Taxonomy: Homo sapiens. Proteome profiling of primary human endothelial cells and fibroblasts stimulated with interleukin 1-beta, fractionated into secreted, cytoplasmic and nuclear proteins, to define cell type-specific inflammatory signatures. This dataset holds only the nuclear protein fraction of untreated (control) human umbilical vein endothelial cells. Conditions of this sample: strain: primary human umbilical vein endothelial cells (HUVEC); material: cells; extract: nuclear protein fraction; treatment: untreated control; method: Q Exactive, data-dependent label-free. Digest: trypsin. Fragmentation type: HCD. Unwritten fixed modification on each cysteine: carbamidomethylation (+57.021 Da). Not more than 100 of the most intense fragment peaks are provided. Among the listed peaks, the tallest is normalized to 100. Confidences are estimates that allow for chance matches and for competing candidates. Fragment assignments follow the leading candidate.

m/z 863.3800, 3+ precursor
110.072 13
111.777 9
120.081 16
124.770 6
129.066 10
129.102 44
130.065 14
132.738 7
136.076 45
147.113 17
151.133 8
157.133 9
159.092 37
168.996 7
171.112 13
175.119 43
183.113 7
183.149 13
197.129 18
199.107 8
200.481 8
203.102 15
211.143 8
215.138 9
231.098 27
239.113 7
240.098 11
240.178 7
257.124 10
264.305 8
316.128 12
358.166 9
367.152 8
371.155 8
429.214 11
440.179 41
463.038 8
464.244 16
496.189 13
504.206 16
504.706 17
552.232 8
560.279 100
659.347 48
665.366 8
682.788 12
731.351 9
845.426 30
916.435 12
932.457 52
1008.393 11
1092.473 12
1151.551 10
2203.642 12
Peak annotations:
110.072	imm(H)
159.092	imm(W)
175.119	y1
239.113	b2-H2O
240.098	b2-NH3
257.124	b2
504.706	b8-H2O++
560.279	y5
659.347	y6
845.426	y7
932.457	y8
1008.393	b8-H2O
Match: QQN[Deamidated]TCHQQLEDLCSWVGQAER
Match confidence: 35%
Lower-ranked matches: QQNTCHQ[Deamidated]QLEDLCSWVGQAER (25%); QQNTCHQQ[Deamidated]LEDLCSWVGQAER (25%)
The doubt is over which residue is modified.
Protein match: Microtubule-actin cross-linking factor 1, isoforms 1/2/3/4/5 (MACF1, Q9UPN3)
Observed mass: 2587.118 Da